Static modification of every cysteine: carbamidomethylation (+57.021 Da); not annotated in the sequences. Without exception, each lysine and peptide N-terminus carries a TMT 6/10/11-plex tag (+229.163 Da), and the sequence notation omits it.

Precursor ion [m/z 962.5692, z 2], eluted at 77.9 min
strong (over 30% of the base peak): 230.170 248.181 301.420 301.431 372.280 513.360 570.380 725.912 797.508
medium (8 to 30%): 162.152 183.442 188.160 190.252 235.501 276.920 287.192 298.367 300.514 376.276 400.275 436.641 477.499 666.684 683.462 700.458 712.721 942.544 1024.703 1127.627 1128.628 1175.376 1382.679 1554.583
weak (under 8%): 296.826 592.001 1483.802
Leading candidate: GLLGLGSDGQPPVQK, probability 99%
Chemical formula: C80[13C]8H148N20[15N]2O25
Monoisotopic mass: 1923.1195 Da
Intensity explained: 52%
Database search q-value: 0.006
Protein match: Major vault protein (Mvp, Q9EQK5)
Measured neutral mass: 1923.124 Da
Stretches of unproven order: G6-D8, G9-Q10, P12-Q14
Marked peaks: 376.276 = y1 | 700.458 = y4 | 797.508 = y5 | 287.192 = b1 | 400.275 = b2 | 513.360 = b3 | 570.380 = b4 | 683.462 = b5 | 942.544 = b8 | 1127.627 = b10 | 372.280 = a2 | 230.170 = intact tag | 1128.628 = b10 isotope

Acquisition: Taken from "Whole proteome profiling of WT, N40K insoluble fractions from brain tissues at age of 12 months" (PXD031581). Species: Mus musculus. The sample: run type: fraction series; material: hippocampus; time: 12 months of age; extract: RIPA-insoluble fraction (8 M urea, 2% SDS); tmt mix: wild type and N40K transgenic; fraction: 25. Digestion enzyme: trypsin. Peptides were fragmented with HCD and the spectra were recorded on Q Exactive HF.